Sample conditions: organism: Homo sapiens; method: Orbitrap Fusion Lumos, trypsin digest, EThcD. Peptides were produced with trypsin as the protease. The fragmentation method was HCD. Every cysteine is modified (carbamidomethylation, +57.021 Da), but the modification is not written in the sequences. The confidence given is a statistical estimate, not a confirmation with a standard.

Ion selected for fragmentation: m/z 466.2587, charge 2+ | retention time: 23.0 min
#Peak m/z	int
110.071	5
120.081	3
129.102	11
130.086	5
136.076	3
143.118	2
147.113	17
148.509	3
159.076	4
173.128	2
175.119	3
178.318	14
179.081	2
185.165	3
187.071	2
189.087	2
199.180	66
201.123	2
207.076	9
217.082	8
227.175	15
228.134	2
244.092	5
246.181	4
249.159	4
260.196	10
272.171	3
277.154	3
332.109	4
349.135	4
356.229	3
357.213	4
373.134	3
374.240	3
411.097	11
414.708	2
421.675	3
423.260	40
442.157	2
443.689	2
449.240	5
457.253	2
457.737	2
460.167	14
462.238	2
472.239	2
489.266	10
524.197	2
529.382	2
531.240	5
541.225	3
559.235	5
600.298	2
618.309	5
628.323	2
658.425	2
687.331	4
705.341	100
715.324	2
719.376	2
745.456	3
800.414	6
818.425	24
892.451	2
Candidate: LLSEDQVK
Probability: 99%
PTMs: none | Calculated mass: 930.5022 Da | Explained intensity: 65% | Bond coverage: 7 of 7 | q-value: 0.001 | Observed mass: 930.503 Da
Ion assignments: 129.102 (y1-H2O), 130.086 (y1-NH3), 147.113 (y1), 173.128 (internal-LS-CO), 189.087 (internal-SE-CO), 199.180 (a2), 201.123 (internal-LS), 217.082 (internal-SE), 227.175 (b2), 228.134 (internal-QV), 244.092 (internal-DQ), 246.181 (y2), 332.109 (internal-SED), 356.229 (y3-H2O), 357.213 (y3-NH3), 373.134 (internal-EDQ), 374.240 (y3), 457.253 (p-H2O++), 460.167 (internal-SEDQ), 472.239 (y4-NH3), 489.266 (y4), 600.298 (y5-H2O), 618.309 (y5), 687.331 (y6-H2O), 705.341 (y6), 800.414 (y7-H2O), 818.425 (y7)